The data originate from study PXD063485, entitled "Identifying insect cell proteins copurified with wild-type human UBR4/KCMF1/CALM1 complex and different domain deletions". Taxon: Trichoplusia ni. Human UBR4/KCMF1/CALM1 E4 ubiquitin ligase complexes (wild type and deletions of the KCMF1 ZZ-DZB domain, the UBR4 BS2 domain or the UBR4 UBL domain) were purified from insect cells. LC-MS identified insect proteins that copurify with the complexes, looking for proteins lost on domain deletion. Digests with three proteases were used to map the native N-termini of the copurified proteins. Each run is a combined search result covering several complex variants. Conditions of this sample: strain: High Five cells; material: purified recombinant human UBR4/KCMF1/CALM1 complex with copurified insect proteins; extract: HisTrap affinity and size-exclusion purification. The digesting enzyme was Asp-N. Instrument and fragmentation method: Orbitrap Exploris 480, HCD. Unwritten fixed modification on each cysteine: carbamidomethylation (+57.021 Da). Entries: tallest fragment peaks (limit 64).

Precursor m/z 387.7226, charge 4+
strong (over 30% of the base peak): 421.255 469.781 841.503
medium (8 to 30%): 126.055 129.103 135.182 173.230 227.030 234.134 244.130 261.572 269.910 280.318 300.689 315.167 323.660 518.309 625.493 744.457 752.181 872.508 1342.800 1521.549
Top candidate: DKAPTPPPKKRNAQ - highly likely
Modifications: none | Elemental formula: C67H114N22O20 | Theoretical neutral mass: 1546.8580 Da | Matched intensity: 52% | Bonds covered: 5 of 13 | From protein: Dedicator of cytokinesis protein 1 isoform X1 (LOC113495489, A0A7E5VP45) | Residues: 1955-1968 | Residues the ladder does not order: D1-K2, P4-T5, P8-Q14
Peak assignments: 841.503 -> y7 | 421.255 -> y7 2+ | 469.781 -> y8 2+ | 518.309 -> y9 2+ | 244.130 -> b2 | 315.167 -> b3